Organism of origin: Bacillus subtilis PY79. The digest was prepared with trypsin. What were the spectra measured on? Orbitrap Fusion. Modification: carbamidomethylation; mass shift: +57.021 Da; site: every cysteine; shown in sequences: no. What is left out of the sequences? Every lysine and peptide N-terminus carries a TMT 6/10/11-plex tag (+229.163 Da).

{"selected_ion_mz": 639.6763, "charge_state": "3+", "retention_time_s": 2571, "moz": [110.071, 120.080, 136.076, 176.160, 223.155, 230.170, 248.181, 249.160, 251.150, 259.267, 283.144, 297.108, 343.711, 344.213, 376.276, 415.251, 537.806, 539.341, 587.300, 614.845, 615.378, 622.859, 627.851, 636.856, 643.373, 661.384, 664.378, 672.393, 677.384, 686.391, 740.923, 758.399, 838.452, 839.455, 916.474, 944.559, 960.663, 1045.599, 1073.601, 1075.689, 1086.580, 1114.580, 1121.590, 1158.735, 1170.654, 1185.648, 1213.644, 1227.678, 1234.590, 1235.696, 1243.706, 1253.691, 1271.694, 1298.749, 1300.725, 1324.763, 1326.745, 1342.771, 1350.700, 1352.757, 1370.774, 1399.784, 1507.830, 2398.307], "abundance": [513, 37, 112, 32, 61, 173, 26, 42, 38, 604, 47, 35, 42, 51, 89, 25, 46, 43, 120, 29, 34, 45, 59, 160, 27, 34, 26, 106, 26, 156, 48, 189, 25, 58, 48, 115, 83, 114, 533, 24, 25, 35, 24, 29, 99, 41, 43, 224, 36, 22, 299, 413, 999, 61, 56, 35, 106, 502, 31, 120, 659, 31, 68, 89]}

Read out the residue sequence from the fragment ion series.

The precursor at m/z 639.6763 with charge 3+ has a neutral mass of 1916.007 Da.

Here is the b series, read from the N-terminus and starting from a proton (1.007):
b1 344.213: +343.206 = N with the terminal +229.16
b2 415.251: +71.038 = A
b4 587.300: +172.049 = possibly D + G (order not shown)
b5 944.559: +357.259 = K(+229.16)
b6 1073.601: +129.042 = E
b7 1170.654: +97.053 = P
b8 1271.694: +101.040 = T
b9 1370.774: +99.080 = V
b10 1507.830: +137.056 = H
Delta mass, final b ion to full peptide (MH+ minus water): 391.17 = a gap that this step does not resolve

Result: NA<172.049>KEPTVH<391.17>, incomplete where a mass is shown.

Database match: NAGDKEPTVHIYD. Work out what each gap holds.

172.049 Da is GD, whose residues add up to 172.048.
391.17 Da is IYD, whose residues add up to 391.174.
Its calculated mass is 1916.005 Da, and the precursor gives 1916.007.

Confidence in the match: 99%
Matched peaks:
297.108 y2
344.213 b1
415.251 b2
587.300 b4
944.559 b5
1073.601 b6
1170.654 b7
1271.694 b8
1370.774 b9
1507.830 b10
1253.691 b8-H2O
1352.757 b9-H2O
1243.706 a8
1342.771 a9
223.155 internal-HI-CO
251.150 internal-HI
110.071 imm H
136.076 imm Y
230.170 cleaved tag